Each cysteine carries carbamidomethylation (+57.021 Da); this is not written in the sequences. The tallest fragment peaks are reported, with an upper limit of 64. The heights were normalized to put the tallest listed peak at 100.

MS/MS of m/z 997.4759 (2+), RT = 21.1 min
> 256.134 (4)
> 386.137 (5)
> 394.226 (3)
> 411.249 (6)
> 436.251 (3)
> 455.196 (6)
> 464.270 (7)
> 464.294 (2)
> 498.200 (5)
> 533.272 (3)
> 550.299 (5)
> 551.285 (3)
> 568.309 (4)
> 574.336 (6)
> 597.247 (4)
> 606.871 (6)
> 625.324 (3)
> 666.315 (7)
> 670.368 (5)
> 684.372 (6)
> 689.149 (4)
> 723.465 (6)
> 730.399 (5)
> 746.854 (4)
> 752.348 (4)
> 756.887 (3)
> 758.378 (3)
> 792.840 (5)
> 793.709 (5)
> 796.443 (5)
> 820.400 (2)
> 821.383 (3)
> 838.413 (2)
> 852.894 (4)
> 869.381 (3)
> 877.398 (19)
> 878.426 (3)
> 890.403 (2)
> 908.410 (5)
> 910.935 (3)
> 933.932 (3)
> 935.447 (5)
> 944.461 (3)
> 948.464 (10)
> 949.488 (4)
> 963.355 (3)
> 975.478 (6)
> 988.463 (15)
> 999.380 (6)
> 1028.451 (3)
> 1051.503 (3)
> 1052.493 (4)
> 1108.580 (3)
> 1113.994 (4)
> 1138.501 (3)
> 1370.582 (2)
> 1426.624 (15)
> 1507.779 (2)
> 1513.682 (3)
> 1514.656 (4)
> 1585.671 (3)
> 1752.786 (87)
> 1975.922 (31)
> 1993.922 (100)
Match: QLPAASGSGSSSSGPGSDAAFR, 0.90
Modified residues: none; Elemental formula: C81H128N26O33; Theoretical neutral mass: 1992.9137 Da; Matched intensity: 52%; Source protein: Uncharacterized protein (CHLRE_03g211745v5, A0A2K3DZZ3); Location: 369-390; Organism: Chlamydomonas reinhardtii; Precursor neutral mass: 1992.937 Da
Fragment ions:
> 256.134 (4) <?>
> 386.137 (5) <?>
> 394.226 (3) <?>
> 411.249 (6) <?>
> 436.251 (3) <?>
> 455.196 (6) <?>
> 464.270 (7) <y4>
> 464.294 (2) <?>
> 498.200 (5) <?>
> 533.272 (3) <?>
> 550.299 (5) <b6-H2O>
> 551.285 (3) <b6-NH3>
> 568.309 (4) <b6>
> 574.336 (6) <?>
> 597.247 (4) <?>
> 606.871 (6) <?>
> 625.324 (3) <b7>
> 666.315 (7) <y6>
> 670.368 (5) <?>
> 684.372 (6) <?>
> 689.149 (4) <?>
> 723.465 (6) <?>
> 730.399 (5) <?>
> 746.854 (4) <?>
> 752.348 (4) <b9-NH3>
> 756.887 (3) <?>
> 758.378 (3) <?>
> 792.840 (5) <y18^2>
> 793.709 (5) <?>
> 796.443 (5) <?>
> 820.400 (2) <y8>
> 821.383 (3) <?>
> 838.413 (2) <b10-H2O>
> 852.894 (4) <?>
> 869.381 (3) <?>
> 877.398 (19) <?>
> 878.426 (3) <?>
> 890.403 (2) <?>
> 908.410 (5) <?>
> 910.935 (3) <?>
> 933.932 (3) <?>
> 935.447 (5) <?>
> 944.461 (3) <?>
> 948.464 (10) <?>
> 949.488 (4) <?>
> 963.355 (3) <?>
> 975.478 (6) <?>
> 988.463 (15) <precursor-H2O^2>
> 999.380 (6) <?>
> 1028.451 (3) <?>
> 1051.503 (3) <?>
> 1052.493 (4) <?>
> 1108.580 (3) <?>
> 1113.994 (4) <?>
> 1138.501 (3) <y12>
> 1370.582 (2) <?>
> 1426.624 (15) <y16>
> 1507.779 (2) <?>
> 1513.682 (3) <?>
> 1514.656 (4) <?>
> 1585.671 (3) <?>
> 1752.786 (87) <y20>
> 1975.922 (31) <?>
> 1993.922 (100) <precursor>

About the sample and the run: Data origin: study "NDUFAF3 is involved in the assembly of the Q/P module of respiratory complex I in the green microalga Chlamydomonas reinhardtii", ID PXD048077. The sample comes from Chlamydomonas reinhardtii. Sample details: material: purified mitochondria; extract: immunoprecipitation eluate. Digestion enzyme: trypsin. The peptides were measured on Q Exactive.